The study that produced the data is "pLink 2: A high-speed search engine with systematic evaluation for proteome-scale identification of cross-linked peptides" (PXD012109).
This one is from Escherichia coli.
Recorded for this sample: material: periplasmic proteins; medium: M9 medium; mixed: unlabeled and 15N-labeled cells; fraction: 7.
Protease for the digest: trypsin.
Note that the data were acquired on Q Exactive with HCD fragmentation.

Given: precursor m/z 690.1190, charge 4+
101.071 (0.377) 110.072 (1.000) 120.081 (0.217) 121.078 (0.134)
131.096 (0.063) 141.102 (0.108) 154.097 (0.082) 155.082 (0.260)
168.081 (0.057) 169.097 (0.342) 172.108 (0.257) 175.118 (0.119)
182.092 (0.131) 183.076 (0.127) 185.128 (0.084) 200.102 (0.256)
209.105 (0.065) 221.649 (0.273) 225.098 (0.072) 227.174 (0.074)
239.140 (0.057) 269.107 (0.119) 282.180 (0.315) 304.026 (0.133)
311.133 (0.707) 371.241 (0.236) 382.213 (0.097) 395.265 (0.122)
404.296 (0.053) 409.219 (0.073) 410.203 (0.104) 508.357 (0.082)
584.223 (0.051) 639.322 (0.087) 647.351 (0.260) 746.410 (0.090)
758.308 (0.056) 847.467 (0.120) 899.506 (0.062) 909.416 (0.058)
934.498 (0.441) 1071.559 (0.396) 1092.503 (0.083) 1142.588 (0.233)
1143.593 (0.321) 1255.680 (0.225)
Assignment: QAQVVMHDQAPALIIAHSTVFEPVR (prob. 0.90)
Molecular formula: C123H197N35O35S | Calculated monoisotopic mass: 2756.4432 Da | Cleavages seen: 11 of 24 | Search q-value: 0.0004 | Source protein: Dipeptide-binding protein (dppA, P23847)
Peak identities: 101.071 (a1); 110.072 (immonium H); 120.081 (immonium F); 141.102 (internal AP-CO); 169.097 (internal AP); 172.108 (a2); 175.118 (y1); 182.092 (b2-H2O); 183.076 (b2-NH3); 185.128 (internal AL); 200.102 (b2); 209.105 (internal AH); 225.098 (internal HS); 227.174 (internal LI); 269.107 (internal MH); 282.180 (internal PAL); 311.133 (b3-NH3); 371.241 (y3); 395.265 (internal PALI); 409.219 (b4-H2O); 410.203 (b4-NH3); 639.322 (b6-H2O); 647.351 (y5); 746.410 (y6); 847.467 (y7); 909.416 (b8); 934.498 (y8); 1071.559 (y9); 1142.588 (y10); 1143.593 (y10 13C); 1255.680 (y11)